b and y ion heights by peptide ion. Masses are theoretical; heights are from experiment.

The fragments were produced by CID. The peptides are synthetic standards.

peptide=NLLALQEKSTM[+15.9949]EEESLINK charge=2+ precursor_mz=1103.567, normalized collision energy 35
341.218;16.04 b3
374.240;17.27 y3
412.255;19.67 b4
487.324;14.03 y4
499.287;3.48 b9²⁺
525.340;19.34 b5
549.811;2.19 b10²⁺
574.356;38.18 y5
605.287;2.76 y10²⁺
623.329;1.21 b11²⁺
653.398;15.00 b6
687.850;5.51 b12²⁺
703.398;26.98 y6
712.851;3.70 y12²⁺
777.372;4.46 y13²⁺
782.441;37.01 b7
816.893;16.37 b14²⁺
832.441;35.60 y7
841.401;9.17 y14²⁺
860.409;17.42 b15²⁺
897.943;30.79 y15²⁺
910.536;21.88 b8
916.951;9.80 b16²⁺
933.462;39.97 y16²⁺
961.484;34.62 y8
973.493;13.26 b17²⁺
990.004;51.17 y17²⁺
997.568;32.20 b9
1030.514;7.95 b18²⁺
1046.546;13.85 y18²⁺
1098.615;0.24 b10
1108.519;5.61 y9
1209.567;33.23 y10
1245.651;20.94 b11
1296.599;100.00 y11
1374.693;24.16 b12
1424.694;55.91 y12
1503.736;23.57 b13
1553.736;44.70 y13
1632.779;31.98 b14
1681.795;25.59 y14
1719.811;13.77 b15
1794.879;12.23 y15
1832.895;29.96 b16
1865.916;12.67 y16
1945.979;38.31 b17
1979.000;0.84 y17

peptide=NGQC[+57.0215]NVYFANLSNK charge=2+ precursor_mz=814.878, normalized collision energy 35
261.156;2.82 y2
300.130;4.56 b3
348.188;14.81 y3
397.214;0.69 y7²⁺
460.161;4.21 b4
461.272;12.06 y4
478.745;0.34 y8²⁺
528.280;0.34 y9²⁺
574.204;2.35 b5
575.315;25.88 y5
585.301;0.44 y10²⁺
646.352;33.20 y6
665.316;2.22 y11²⁺
673.272;28.25 b6
729.346;8.17 y12²⁺
757.856;8.83 y13²⁺
793.420;49.93 y7
836.336;7.67 b7
956.484;100.00 y8
983.404;10.16 b8
1054.441;10.19 b9
1055.552;18.77 y9
1168.484;6.64 b10
1169.595;22.22 y10
1281.568;14.34 b11
1329.626;25.98 y11
1368.600;3.98 b12
1457.684;0.21 y12
1482.643;3.34 b13
1514.706;0.19 y13

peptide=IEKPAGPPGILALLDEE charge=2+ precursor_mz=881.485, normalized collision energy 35
277.103;3.73 y2
371.229;8.74 b3
392.130;14.47 y3
424.237;1.59 b9²⁺
468.282;1.02 b4
505.214;27.34 y4
537.321;1.11 b11²⁺
539.319;11.22 b5
572.840;5.14 b12²⁺
596.340;22.41 b6
618.298;31.59 y5
629.382;14.70 b13²⁺
685.924;13.96 b14²⁺
689.335;27.03 y6
693.393;9.27 b7
743.437;39.45 b15²⁺
760.422;75.00 y15²⁺
790.446;5.87 b8
802.419;29.61 y7
807.959;46.22 b16²⁺
824.943;9.91 y16²⁺
847.467;9.50 b9
915.503;2.12 y8
960.551;46.14 b10
972.525;4.11 y9
1069.578;13.76 y10
1073.635;73.63 b11
1144.672;68.70 b12
1166.630;48.61 y11
1223.652;34.38 y12
1257.757;77.93 b13
1294.689;2.01 y13
1370.841;48.80 b14
1391.742;100.00 y14
1485.868;19.20 b15
1519.837;8.53 y15
1614.910;0.65 b16

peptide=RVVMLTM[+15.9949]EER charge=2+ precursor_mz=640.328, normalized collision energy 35
256.177;5.20 b2
300.189;1.17 b5²⁺
304.162;94.19 y2
341.147;2.38 y5²⁺
350.712;4.37 b6²⁺
355.245;8.69 b3
424.230;4.72 b7²⁺
433.204;6.79 y3
486.286;10.08 b4
488.751;1.46 b8²⁺
553.273;5.77 b9²⁺
562.278;7.82 y9²⁺
580.240;2.46 y4
599.370;85.25 b5
681.287;5.24 y5
700.417;12.34 b6
794.371;7.15 y6
847.453;10.39 b7
925.412;4.67 y7
976.495;100.00 b8
1024.480;4.56 y8
1105.538;45.00 b9
1123.549;16.81 y9

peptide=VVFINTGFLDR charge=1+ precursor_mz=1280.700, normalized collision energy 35
403.230;17.35 y3
459.297;11.90 b4
550.298;44.38 y4
573.340;16.77 b5
607.320;66.99 y5
674.387;22.58 b6
708.367;100.00 y6
731.409;23.57 b7
822.410;47.97 y7
878.477;33.03 b8
935.495;68.31 y8
991.561;23.62 b9
1082.563;69.68 y9
1106.588;65.77 b10
1181.631;13.17 y10

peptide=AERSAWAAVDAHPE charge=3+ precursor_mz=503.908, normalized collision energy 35
148.060;4.82 y1
201.087;2.29 b2
222.614;0.12 b4²⁺
227.108;2.98 y4²⁺
245.113;28.03 y2
258.132;1.71 b5²⁺
334.156;18.79 y6²⁺
351.172;10.59 b6²⁺
357.188;17.15 b3
369.674;21.95 y7²⁺
382.172;3.13 y3
386.690;24.41 b7²⁺
405.193;10.33 y8²⁺
422.209;53.17 b8²⁺
444.220;1.36 b4
453.209;14.39 y4
471.743;37.11 b9²⁺
498.233;1.97 y9²⁺
515.257;3.45 b5
529.257;16.74 b10²⁺
564.775;2.43 b11²⁺
568.236;67.24 y5
577.267;1.42 y11²⁺
633.305;95.75 b12²⁺
655.318;1.54 y12²⁺
667.305;44.80 y6
681.831;100.00 b13²⁺
701.337;11.15 b6
738.342;24.48 y7
772.374;17.02 b7
809.379;4.75 y8
843.411;17.46 b8
995.458;0.08 y9
1128.543;0.10 b11

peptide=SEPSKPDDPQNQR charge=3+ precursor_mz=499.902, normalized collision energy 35
175.119;0.03 y1
209.114;0.05 y3²⁺
217.082;16.91 b2
265.134;0.05 b5²⁺
273.143;0.01 y4²⁺
303.178;0.10 y2
314.135;0.16 b3
321.670;2.21 y5²⁺
371.174;0.06 b7²⁺
379.183;0.24 y6²⁺
401.167;0.06 b4
417.220;0.52 y3
436.696;0.01 y7²⁺
529.262;0.08 b5
541.243;0.13 b10²⁺
545.279;0.24 y4
549.270;0.19 y9²⁺
592.786;1.00 y10²⁺
598.265;0.03 b11²⁺
626.314;0.03 b6
641.313;100.00 y11²⁺
662.294;0.12 b12²⁺
705.834;0.03 y12²⁺
741.341;0.04 b7
757.359;0.35 y6
856.368;0.62 b8
953.421;0.02 b9
969.438;0.17 y8
1081.480;0.01 b10

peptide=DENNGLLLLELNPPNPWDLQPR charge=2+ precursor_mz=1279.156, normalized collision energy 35
359.120;0.04 b3
400.230;0.79 y3
473.163;0.22 b4
513.314;2.03 y4
530.184;0.39 b5
628.341;2.25 y5
643.268;0.58 b6
667.336;0.37 y11²⁺
756.352;1.34 b7
788.399;0.49 y13²⁺
814.421;0.53 y6
869.436;2.47 b8
911.473;10.32 y7
958.025;0.23 y16²⁺
982.520;6.33 b9
1014.568;0.49 y17²⁺
1025.516;1.07 y8
1111.563;5.62 b10
1122.569;5.71 y9
1157.121;0.85 y20²⁺
1219.622;100.00 y10
1221.642;10.66 y21²⁺
1224.647;10.71 b11
1333.665;16.09 y11
1338.690;18.69 b12
1435.743;1.10 b13
1446.749;6.32 y12
1532.796;0.42 b14
1575.791;8.89 y13
1646.838;2.02 b15
1688.875;5.00 y14
1743.891;0.55 b16
1801.960;2.34 y15
1915.044;1.70 y16
1929.970;0.57 b17

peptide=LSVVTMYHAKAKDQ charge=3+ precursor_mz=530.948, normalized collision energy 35
201.123;6.49 b2
231.121;0.21 y4²⁺
262.103;0.99 y2
295.169;0.18 y5²⁺
300.192;3.06 b3
330.687;0.74 y6²⁺
390.198;0.65 y3
399.217;5.19 y7²⁺
399.260;5.19 b4
461.235;1.02 y4
466.239;0.94 b8²⁺
480.749;4.64 y8²⁺
500.308;1.01 b5
546.269;10.28 y9²⁺
565.805;0.85 b10²⁺
589.330;2.03 y5
596.793;41.60 y10²⁺
601.324;0.56 b11²⁺
631.348;0.91 b6
646.327;79.49 y11²⁺
660.367;1.40 y6
665.371;1.62 b12²⁺
695.861;100.00 y12²⁺
722.884;9.78 b13²⁺
739.377;39.28 y13²⁺
794.412;0.17 b7
797.426;0.49 y7
931.471;0.69 b8
960.490;0.32 y8
1002.508;0.08 b9
1091.530;0.04 y9
1192.578;0.04 y10

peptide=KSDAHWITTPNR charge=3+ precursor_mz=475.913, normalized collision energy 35
166.084;0.89 b3²⁺
175.119;4.17 y1
193.611;1.22 y3²⁺
216.134;0.81 b2
244.135;2.16 y4²⁺
270.132;2.75 b5²⁺
289.162;1.71 y2
331.161;6.98 b3
351.201;0.62 y6²⁺
363.172;30.25 b6²⁺
386.215;24.63 y3
419.714;50.54 b7²⁺
444.240;12.72 y7²⁺
470.238;100.00 b8²⁺
487.262;20.65 y4
512.770;4.02 y8²⁺
539.257;31.62 b5
548.288;21.55 y9²⁺
588.310;97.36 y5
605.802;8.62 y10²⁺
626.309;5.84 b11²⁺
649.318;79.30 y11²⁺
701.394;30.52 y6
725.337;4.92 b6
838.421;1.37 b7
887.473;6.21 y7

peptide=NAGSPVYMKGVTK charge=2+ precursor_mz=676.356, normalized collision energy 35
243.109;3.77 b3
248.160;4.16 y2
330.141;14.15 b4
332.197;0.15 y6²⁺
347.229;0.87 y3
404.250;6.41 y4
413.728;0.50 y7²⁺
427.194;0.43 b5
463.262;1.13 y8²⁺
503.245;1.35 b10²⁺
511.789;22.78 y9²⁺
526.262;2.75 b6
532.345;5.16 y5
552.779;0.64 b11²⁺
555.305;10.61 y10²⁺
583.816;41.16 y11²⁺
603.303;1.67 b12²⁺
619.334;18.08 y12²⁺
663.386;7.06 y6
689.325;0.34 b7
820.366;1.87 b8
826.449;13.81 y7
925.518;3.70 y8
948.461;2.19 b9
1005.482;2.22 b10
1022.570;100.00 y9
1104.551;9.56 b11
1109.602;8.25 y10
1166.624;17.71 y11
1205.598;5.90 b12
1237.661;0.25 y12